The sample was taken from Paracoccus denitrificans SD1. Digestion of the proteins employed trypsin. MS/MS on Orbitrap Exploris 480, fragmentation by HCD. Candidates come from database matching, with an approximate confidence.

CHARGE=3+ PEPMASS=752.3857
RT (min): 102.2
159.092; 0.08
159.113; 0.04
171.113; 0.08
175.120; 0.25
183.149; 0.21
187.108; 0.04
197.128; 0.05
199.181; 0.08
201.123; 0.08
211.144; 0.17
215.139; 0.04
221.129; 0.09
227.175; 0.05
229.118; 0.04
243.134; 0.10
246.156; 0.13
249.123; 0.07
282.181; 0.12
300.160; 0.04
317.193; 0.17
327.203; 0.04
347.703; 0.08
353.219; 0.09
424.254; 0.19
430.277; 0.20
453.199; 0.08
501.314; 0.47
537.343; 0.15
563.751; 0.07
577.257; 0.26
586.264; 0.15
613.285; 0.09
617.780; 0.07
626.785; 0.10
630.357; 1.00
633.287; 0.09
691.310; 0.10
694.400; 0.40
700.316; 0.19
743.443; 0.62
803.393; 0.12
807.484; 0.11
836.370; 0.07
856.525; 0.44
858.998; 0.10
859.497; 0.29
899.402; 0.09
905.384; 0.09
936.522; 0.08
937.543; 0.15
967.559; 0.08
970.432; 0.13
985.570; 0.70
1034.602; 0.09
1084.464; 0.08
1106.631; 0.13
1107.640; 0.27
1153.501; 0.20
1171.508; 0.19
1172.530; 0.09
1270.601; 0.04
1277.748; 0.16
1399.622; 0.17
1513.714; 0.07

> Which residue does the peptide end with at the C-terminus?
That is arginine (R).

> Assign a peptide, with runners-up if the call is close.
#1 FTPHPDGFANSVELIEAIAAR - very strong, 99%

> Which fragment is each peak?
[(175.120, "y1"), (246.156, "y2"), (317.193, "y3"), (430.277, "y4"), (501.314, "y5"), (630.357, "y6"), (743.443, "y7"), (856.525, "y8"), (985.570, "y9"), (249.123, "b2"), (899.402, "b8"), (970.432, "b9"), (1171.508, "b11"), (586.264, "b11(2+)"), (1270.601, "b12"), (1399.622, "b13"), (700.316, "b13(2+)"), (967.559, "y9-H2O"), (1153.501, "b11-H2O"), (577.257, "b11-H2O(2+)"), (626.785, "b12-H2O(2+)"), (691.310, "b13-H2O(2+)"), (221.129, "a2"), (159.113, "int SV-CO"), (187.108, "int SV"), (199.181, "int LI-CO"), (201.123, "int VE-CO"), (215.139, "int EL-CO"), (227.175, "int LI"), (229.118, "int VE"), (243.134, "int EL"), (327.203, "int AIAA")]

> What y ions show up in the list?
y1, y2, y3, y4, y5, y6, y7, y8 and y9.

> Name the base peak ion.
At m/z 630.357 the ion is y6, which denotes the last 6 residues (EAIAAR), charge 1+.